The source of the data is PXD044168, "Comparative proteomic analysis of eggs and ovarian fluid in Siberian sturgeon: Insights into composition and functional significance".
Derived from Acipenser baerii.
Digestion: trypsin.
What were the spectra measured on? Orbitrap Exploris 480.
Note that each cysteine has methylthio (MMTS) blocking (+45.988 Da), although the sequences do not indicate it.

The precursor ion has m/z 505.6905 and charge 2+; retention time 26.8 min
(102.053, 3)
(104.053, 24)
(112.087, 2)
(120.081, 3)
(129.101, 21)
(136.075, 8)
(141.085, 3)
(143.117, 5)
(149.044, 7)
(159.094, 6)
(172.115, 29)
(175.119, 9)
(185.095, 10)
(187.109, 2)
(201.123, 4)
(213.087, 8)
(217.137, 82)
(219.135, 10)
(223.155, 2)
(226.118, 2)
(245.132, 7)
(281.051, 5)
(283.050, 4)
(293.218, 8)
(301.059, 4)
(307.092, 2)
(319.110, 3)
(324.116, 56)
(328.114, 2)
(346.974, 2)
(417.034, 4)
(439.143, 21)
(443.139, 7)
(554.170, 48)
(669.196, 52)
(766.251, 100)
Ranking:
#1 MLPDN(+0.98)DCR | 99%
Formula: C38H63N11O15S3 | Mass error: -0.3 ppm | Intensity explained: 74% | Backbone bonds with an ion: 6 of 7 | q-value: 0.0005 | From protein: Atlastin-3 (EOD39_18645, A0A444V069) | Measured neutral mass: 1009.366 Da | Order taken from the database: M1-L2
Assignments:
104.05	M immonium
112.09	R-NH3 immonium
175.12	y1
213.09	int. PD
217.14	a2
245.13	b2
307.09	y2-NH3
324.12	y2
328.11	int. PDN(+0.98)
439.14	y3
443.14	int. PDN(+0.98)D
554.17	y4
669.20	y5
766.25	y6